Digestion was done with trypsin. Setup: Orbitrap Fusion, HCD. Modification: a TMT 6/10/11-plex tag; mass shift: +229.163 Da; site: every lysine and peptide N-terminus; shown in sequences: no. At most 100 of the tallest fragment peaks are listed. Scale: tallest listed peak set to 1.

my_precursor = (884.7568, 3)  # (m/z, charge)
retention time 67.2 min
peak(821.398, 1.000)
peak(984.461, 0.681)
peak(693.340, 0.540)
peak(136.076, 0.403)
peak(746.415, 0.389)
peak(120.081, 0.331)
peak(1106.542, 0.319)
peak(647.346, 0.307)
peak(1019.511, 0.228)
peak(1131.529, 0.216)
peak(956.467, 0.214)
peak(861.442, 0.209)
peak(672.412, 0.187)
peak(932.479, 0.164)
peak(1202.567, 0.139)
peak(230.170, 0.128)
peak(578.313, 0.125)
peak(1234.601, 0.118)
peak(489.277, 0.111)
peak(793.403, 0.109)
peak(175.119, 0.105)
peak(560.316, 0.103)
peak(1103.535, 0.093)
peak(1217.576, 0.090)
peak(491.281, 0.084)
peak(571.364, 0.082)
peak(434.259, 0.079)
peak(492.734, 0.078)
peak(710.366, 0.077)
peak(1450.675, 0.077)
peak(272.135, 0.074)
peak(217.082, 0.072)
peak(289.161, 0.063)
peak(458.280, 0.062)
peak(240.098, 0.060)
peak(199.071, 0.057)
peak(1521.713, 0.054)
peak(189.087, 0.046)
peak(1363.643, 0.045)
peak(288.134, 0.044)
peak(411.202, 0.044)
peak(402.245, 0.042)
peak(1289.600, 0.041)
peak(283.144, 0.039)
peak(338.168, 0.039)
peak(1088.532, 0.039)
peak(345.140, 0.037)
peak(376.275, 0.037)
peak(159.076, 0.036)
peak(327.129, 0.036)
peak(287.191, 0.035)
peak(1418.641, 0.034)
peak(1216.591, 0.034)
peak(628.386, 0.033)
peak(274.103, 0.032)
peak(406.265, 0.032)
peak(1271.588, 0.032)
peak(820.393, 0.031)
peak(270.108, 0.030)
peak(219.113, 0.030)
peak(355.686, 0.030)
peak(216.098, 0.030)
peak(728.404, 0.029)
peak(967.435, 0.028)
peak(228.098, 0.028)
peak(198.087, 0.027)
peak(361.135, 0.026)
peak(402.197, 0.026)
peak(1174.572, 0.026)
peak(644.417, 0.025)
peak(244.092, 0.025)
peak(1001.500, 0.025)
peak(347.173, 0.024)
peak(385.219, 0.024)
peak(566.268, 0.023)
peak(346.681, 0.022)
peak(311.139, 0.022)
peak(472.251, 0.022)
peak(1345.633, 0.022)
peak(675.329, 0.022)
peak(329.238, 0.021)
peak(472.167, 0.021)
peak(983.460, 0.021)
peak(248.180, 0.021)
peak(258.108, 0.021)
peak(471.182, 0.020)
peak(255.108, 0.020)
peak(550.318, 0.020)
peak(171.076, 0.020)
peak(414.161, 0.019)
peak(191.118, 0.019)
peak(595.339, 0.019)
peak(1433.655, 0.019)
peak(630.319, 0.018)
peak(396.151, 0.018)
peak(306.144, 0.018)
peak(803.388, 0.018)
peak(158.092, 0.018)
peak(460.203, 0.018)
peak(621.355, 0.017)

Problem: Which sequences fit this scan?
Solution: GFGSDQYFASEQSSADVSASLNR
Confidence in the match: good

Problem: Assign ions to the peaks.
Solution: 120.081: immonium F, 136.076: immonium Y, 158.092: y1-NH3, 159.076: internal-AS, 175.119: y1, 189.087: internal-SE-CO, 191.118: internal-FA-CO, 198.087: internal-QS-H2O, 199.071: internal-SE-H2O, 216.098: internal-QS, 217.082: internal-SE, 219.113: internal-FA, 230.170: cleaved tag, 240.098: internal-EQ-H2O, 244.092: internal-DQ, 258.108: internal-EQ, 272.135: y2-NH3, 274.103: internal-SAD, 283.144: internal-YF-CO, 287.191: b1, 288.134: internal-FAS-H2O, 289.161: y2, 306.144: internal-FAS, 311.139: internal-YF, 327.129: internal-SEQ-H2O, 345.140: internal-SEQ, 361.135: internal-SSAD, 385.219: y3-NH3, 402.245: y3, 406.265: a2, 434.259: b2, 472.251: y4-NH3, 489.277: y4, 491.281: b3, 550.318: a4, 560.316: y5, 578.313: b4, 630.319: y6-NH3, 647.346: y6, 675.329: b5-H2O, 693.340: b5, 728.404: y7-H2O, 746.415: y7, 793.403: a6, 803.388: b6-H2O, 821.398: b6, 861.442: y8, 932.479: y9, 956.467: a7, 967.435: b7-NH3, 984.461: b7, 1001.500: y10-H2O, 1019.511: y10, 1088.532: y11-H2O, 1103.535: a8, 1106.542: y11, 1131.529: b8, 1174.572: a9, 1202.567: b9, 1216.591: y12-H2O, 1217.576: y12-NH3, 1234.601: y12, 1271.588: b10-H2O, 1289.600: b10, 1345.633: y13-H2O, 1363.643: y13, 1418.641: b11, 1433.655: y14-NH3, 1450.675: y14, 1521.713: y15

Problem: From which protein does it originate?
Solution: ADP-ribosylation factor GTPase activating protein 3, isoform H (ArfGAP3, A8JNX0), residues 458 to 480.

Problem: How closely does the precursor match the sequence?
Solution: That is an error of +6.9 ppm, since the calculated m/z is 884.7507.

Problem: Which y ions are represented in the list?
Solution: y1, y2, y3, y4, y5, y6, y7, y8, y9, y10, y11, y12, y13, y14 and y15.